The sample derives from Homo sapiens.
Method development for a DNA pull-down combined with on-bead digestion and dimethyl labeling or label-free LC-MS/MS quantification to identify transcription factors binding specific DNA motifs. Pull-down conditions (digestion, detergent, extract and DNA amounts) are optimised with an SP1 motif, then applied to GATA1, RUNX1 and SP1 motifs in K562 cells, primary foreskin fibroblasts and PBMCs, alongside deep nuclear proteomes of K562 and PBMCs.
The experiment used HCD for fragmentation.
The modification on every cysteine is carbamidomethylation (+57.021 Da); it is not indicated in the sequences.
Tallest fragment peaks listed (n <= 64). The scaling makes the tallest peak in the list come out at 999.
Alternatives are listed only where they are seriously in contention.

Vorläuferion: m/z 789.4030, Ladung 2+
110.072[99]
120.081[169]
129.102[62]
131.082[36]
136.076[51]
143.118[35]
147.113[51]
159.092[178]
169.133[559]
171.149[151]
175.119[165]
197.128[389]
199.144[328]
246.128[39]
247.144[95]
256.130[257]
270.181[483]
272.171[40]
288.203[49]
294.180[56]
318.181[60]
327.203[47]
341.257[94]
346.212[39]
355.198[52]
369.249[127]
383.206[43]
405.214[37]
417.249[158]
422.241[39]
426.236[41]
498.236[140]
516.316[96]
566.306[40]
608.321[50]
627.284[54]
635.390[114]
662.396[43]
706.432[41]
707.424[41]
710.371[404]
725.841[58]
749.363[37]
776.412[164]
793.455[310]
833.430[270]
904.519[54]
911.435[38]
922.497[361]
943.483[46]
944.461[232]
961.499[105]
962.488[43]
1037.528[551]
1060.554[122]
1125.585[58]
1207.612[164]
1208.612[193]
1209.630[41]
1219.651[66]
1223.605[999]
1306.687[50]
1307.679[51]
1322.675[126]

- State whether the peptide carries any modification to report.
  None.

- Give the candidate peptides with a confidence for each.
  {"SAPVWDESASFLIR": 0.99}

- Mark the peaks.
  1223.61 is y10; 169.13 is internal-PV-CO; 1037.53 is y9; 710.37 is y12++; 197.13 is internal-PV; 922.50 is y8; 793.46 is y7; 256.13 is b3; 159.09 is Imm-W; 120.08 is Imm-F; 175.12 is y1; 498.24 is internal-PVWD; 1322.68 is y11; 635.39 is y5; 355.20 is b4; 288.20 is y2; 327.20 is a4; 383.21 is internal-PVW; 706.43 is y6; 131.08 is a2
Likely co-fragmented peptide: VVAVFVQGPAWQFK/2 at m/z 788.44, with 147.11 is y1; 199.14 is b2; 270.18 is b3; 294.18 is y2; 369.25 is b4; 422.24 is y3; 516.32 is b5; 608.32 is y4; 776.41 is y6; 833.43 is y7; 1060.55 is y9; 1306.69 is y11